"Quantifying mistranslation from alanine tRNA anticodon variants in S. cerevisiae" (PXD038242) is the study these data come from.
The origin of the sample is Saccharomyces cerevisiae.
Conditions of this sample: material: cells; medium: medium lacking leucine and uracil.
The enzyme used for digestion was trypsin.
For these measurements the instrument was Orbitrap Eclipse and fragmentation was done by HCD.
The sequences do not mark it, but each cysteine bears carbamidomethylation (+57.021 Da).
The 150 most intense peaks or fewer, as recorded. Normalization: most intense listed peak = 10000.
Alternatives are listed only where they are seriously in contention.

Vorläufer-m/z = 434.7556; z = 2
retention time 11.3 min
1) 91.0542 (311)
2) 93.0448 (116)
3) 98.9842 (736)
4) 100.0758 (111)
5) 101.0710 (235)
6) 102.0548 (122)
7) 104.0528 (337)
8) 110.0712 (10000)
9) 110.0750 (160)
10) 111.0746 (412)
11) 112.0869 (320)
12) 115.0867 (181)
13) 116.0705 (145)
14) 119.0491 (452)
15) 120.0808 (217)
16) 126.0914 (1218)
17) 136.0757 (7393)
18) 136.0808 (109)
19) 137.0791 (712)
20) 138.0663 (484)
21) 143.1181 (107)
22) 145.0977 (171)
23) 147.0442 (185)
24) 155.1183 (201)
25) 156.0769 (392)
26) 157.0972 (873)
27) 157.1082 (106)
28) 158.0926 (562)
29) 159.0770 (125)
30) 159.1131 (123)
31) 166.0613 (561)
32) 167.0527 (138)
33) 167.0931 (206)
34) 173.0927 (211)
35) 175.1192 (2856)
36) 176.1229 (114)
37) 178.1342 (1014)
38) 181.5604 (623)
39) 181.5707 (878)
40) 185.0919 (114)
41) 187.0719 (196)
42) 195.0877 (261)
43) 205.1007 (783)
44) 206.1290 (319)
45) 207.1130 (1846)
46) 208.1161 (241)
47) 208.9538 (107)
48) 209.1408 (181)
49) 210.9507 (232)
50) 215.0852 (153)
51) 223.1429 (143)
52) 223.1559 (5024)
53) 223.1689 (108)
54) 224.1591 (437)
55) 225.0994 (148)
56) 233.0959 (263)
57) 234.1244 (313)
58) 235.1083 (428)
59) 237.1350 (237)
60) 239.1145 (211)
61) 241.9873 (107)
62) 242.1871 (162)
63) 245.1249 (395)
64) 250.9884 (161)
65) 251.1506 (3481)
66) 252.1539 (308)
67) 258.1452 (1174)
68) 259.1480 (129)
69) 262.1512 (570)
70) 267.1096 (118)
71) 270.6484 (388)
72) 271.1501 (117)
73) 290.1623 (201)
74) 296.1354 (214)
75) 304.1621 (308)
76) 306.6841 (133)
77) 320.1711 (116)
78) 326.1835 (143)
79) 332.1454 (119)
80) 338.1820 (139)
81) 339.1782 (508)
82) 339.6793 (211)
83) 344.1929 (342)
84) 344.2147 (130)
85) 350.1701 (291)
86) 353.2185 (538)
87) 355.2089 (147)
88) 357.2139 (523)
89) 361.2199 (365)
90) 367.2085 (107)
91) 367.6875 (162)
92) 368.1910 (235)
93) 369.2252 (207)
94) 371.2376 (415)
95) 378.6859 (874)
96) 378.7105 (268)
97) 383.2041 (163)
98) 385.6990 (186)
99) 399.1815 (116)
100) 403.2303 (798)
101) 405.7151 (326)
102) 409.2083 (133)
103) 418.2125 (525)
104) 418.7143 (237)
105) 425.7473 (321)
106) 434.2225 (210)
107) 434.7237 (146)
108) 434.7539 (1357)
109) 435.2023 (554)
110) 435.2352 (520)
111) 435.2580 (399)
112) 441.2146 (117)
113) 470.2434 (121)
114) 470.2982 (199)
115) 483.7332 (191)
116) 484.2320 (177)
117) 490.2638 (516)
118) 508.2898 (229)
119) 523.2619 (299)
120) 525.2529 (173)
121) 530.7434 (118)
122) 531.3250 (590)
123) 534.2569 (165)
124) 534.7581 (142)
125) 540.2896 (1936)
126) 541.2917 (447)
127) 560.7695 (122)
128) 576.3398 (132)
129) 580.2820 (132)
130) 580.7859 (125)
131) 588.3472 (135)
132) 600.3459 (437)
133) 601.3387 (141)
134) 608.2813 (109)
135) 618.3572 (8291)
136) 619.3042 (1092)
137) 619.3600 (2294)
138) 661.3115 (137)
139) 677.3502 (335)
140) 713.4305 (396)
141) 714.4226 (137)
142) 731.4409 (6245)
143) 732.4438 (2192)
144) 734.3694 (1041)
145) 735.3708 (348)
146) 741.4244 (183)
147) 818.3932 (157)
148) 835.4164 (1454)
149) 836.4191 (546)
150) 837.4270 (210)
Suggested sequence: HLSK(ac)VSR
Match confidence: 99%
Mods: acetylation on K4
Elemental formula: C37H65N13O11
Calculated monoisotopic mass: 867.4927 Da
Mass error: +4.6 ppm
Explained intensity: 53%
Cleavages seen: 6 of 6
Protein match: Large ribosomal subunit protein uL3m (MRPL9, P31334)
Position in protein: 114-120
Measured neutral mass: 867.497 Da
Order taken from the database: none
Assigned peaks: 110.0712 immonium H, 618.3572 y5+, 731.4409 y6+, 223.1559 a2+, 251.1506 b2+, 175.1192 y1+, 619.3600 y5+ M+1, 732.4438 y6+ M+1, 434.7539 prec++, 126.0914 immonium K(ac)-NH3, 258.1452 int. SK(ac), 531.3250 y4+, 262.1512 y2+, 158.0926 y1-NH3+, 357.2139 int. SK(ac)V, 600.3459 y5-H2O+, 224.1591 a2+ M+1, 111.0746 immonium H M+1, 435.2580 prec++ M+1, 713.4305 y6-H2O+, 245.1249 y2-NH3+, 361.2199 y3+, 344.1929 y3-NH3+, 425.7473 prec-H2O++, 112.0869 immonium R-NH3, 252.1539 b2+ M+1, 508.2898 b4+, 470.2982 int. LSK(ac)V, 338.1820 b3+, 259.1480 int. SK(ac) M+1, 320.1711 b3-H2O+, 176.1229 y1+ M+1, 143.1181 immonium K(ac), 157.1082 y1-H2O+
Likely also present: YATMTGHHVER (3+), giving 235.1083 b2+, 304.1621 y2+, 403.2303 y3+, 540.2896 y4+, 677.3502 y5+, 734.3694 y6+, 835.4164 y7+